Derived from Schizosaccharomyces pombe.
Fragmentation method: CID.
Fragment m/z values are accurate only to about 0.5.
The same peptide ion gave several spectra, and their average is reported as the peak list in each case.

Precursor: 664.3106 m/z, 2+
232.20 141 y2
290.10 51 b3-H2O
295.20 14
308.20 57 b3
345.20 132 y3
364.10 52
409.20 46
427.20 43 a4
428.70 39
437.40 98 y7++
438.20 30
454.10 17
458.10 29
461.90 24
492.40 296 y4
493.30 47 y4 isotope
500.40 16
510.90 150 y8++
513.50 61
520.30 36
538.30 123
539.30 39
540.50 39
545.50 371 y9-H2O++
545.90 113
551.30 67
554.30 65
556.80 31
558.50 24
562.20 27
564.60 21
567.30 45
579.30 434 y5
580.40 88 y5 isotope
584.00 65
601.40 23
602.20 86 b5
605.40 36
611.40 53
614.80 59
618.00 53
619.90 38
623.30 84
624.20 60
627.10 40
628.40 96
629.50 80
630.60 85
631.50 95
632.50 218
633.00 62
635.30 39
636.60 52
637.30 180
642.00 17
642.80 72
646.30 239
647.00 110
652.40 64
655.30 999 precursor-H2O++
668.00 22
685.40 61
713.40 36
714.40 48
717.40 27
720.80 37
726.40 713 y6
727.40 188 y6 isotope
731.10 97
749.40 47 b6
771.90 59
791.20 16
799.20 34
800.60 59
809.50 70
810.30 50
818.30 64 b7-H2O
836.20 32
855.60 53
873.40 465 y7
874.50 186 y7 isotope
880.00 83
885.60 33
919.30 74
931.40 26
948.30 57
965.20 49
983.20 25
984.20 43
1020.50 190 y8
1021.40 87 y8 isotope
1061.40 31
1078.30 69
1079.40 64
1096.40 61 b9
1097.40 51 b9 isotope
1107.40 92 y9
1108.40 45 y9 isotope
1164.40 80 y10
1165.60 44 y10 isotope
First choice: YGSFM[Oxidation]FSFLGR (prob. 0.99)
PTMs: oxidation on M5 | Elemental formula: C63H86N14O16S | Monoisotopic mass: 1326.6067 Da | Explained intensity: 56%